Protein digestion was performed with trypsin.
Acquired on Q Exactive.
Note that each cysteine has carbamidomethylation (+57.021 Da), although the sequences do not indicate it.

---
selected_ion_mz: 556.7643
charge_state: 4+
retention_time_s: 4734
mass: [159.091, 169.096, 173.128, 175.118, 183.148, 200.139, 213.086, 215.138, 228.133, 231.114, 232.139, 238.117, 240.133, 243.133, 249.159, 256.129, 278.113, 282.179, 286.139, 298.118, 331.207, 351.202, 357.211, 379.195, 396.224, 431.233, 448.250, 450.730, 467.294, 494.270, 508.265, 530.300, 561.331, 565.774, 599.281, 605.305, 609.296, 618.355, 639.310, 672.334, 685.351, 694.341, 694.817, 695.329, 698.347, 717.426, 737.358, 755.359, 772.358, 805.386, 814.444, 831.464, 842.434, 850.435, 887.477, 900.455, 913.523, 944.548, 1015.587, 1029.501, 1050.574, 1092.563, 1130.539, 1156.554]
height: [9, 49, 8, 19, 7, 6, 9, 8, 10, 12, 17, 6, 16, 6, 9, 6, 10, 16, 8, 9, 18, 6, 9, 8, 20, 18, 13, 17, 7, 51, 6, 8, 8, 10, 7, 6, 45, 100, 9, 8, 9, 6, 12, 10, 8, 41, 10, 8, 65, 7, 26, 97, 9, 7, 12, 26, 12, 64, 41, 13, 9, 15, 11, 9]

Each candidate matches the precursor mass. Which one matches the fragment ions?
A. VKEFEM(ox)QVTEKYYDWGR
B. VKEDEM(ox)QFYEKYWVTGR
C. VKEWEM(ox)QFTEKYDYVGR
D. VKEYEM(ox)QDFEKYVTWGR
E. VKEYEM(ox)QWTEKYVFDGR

Answer C: VKEWEM(ox)QFTEKYDYVGR.

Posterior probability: 99%
Explained peaks: {"159.091": "W immonium", "175.118": "y1", "232.139": "y2", "331.207": "y3", "357.211": "b3", "450.730": "y7^2", "494.270": "y4", "565.774": "y9^2", "609.296": "y5", "639.310": "y10^2", "672.334": "b5", "694.817": "y11-17^2", "772.358": "y6", "900.455": "y7", "1029.501": "y8", "1130.539": "y9"}